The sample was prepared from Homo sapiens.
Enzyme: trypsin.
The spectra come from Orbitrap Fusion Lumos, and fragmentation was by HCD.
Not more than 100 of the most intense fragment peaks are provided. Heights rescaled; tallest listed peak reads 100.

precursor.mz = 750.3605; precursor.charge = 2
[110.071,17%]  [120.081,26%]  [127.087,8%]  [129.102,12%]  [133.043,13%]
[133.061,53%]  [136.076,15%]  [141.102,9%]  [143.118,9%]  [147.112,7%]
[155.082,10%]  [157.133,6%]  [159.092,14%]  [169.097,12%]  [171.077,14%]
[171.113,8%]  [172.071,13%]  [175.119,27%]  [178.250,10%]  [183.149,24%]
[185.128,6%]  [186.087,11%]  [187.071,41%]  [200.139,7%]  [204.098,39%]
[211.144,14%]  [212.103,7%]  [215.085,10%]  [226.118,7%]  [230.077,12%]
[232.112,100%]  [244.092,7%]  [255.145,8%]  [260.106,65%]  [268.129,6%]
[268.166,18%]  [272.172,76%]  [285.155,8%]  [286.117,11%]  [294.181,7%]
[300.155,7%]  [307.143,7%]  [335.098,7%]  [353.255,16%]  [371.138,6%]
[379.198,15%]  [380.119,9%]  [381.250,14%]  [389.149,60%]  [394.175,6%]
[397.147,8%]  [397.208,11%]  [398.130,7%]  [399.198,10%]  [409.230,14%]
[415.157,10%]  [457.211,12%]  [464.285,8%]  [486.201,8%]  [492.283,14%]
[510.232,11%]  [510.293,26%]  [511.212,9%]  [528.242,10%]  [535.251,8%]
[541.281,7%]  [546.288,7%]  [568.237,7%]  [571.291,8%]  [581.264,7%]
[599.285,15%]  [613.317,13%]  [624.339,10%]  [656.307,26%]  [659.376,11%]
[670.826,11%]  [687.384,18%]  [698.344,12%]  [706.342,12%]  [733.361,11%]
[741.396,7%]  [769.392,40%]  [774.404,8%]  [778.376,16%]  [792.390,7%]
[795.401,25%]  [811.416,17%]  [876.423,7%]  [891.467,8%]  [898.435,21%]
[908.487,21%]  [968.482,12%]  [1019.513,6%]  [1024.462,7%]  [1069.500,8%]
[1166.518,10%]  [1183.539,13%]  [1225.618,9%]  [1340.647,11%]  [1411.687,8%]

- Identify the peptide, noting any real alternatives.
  {"C[Carbamidomethyl]VEPLGLENGNIAN": "very strong"}

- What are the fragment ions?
  a(1)+ (133.043), y(1)+ (133.061), y(2)-H2O+ (186.087), y(2)-NH3+ (187.071), y(2)+ (204.098), a(2)+ (232.112), b(2)+ (260.106), int(PLG) (268.166), int(GNI) (285.155), int(NGN) (286.117), y(3)-NH3+ (300.155), b(3)-H2O+ (371.138), int(PLGL) (381.250), b(3)+ (389.149), int(EPLG) (397.208), int(NGNI) (399.198), int(ENGN) (415.157), b(4)+ (486.201), int(PLGLE) (510.293), a(5)+ (571.291), b(5)+ (599.285), int(PLGLEN) (624.339), b(6)+ (656.307), a(7)+ (741.396), b(7)+ (769.392), b(8)+ (898.435), b(10)+ (1069.500), b(11)-NH3+ (1166.518), b(11)+ (1183.539)